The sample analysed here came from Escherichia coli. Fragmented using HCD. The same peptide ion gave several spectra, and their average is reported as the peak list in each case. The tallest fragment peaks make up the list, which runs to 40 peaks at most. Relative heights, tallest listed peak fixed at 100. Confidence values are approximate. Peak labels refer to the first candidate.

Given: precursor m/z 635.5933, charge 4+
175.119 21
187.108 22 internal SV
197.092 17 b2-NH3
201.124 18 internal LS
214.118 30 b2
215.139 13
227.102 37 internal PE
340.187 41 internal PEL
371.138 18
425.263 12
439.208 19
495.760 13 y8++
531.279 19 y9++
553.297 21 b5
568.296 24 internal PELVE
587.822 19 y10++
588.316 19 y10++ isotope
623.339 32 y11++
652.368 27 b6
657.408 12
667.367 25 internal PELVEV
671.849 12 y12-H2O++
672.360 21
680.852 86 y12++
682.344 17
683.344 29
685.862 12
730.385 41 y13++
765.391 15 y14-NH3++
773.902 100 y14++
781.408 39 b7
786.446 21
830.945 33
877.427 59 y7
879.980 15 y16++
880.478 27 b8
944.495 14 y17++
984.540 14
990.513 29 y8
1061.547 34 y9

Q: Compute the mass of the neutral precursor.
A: In daltons, 2538.344, from (m/z − 1.00728) × 4.

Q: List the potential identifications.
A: VNPELVEVLSVDALAIHEEHLRG
Est. probability: 99%

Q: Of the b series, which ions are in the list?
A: b2, b5, b6, b7 and b8.